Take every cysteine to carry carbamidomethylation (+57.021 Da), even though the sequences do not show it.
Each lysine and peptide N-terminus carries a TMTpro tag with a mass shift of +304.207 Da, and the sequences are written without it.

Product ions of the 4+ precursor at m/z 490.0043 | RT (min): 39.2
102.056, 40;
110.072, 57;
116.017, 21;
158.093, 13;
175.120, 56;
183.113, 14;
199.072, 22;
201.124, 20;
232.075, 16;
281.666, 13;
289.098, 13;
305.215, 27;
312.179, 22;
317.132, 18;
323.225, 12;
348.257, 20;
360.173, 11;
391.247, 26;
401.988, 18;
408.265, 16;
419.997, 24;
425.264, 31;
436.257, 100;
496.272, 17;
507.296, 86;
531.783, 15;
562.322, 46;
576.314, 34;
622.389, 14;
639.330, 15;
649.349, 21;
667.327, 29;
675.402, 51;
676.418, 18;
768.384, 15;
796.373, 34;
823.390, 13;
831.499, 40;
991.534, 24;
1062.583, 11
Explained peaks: 175.12: y1 | 312.18: y2 | 425.26: y3 | 562.32: y4 | 281.67: y4^2 | 675.40: y5 | 831.50: y7 | 991.53: y8 | 496.27: y8^2 | 1062.58: y9 | 531.78: y9^2 | 436.26: b1 | 507.30: b2 | 667.33: b3 | 796.37: b4 | 158.09: y1-17 | 408.27: a1 | 639.33: a3 | 232.08: internal AC | 289.10: internal ACG | 317.13: internal CGV | 102.06: immonium E | 110.07: immonium H | 305.22: whole tag
Candidates: {"MACEVACGVLHLHR": "99%"}
Modified residues: only the fixed ones; Bonds covered: 12 of 13; Source protein: Serine/threonine-protein kinase LMTK1 (Aatk, Q80YE4); Location: 234-247; Taxon: Mus musculus; Order not fixed by the main ion series: G8-V9

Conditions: The sample under study is from Mus musculus. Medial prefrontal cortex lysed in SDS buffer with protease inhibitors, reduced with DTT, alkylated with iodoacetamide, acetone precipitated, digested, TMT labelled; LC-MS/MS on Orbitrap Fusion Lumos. Experimental condition: material: medial prefrontal cortex. Protein digestion was performed with trypsin. The data come from Orbitrap Fusion Lumos.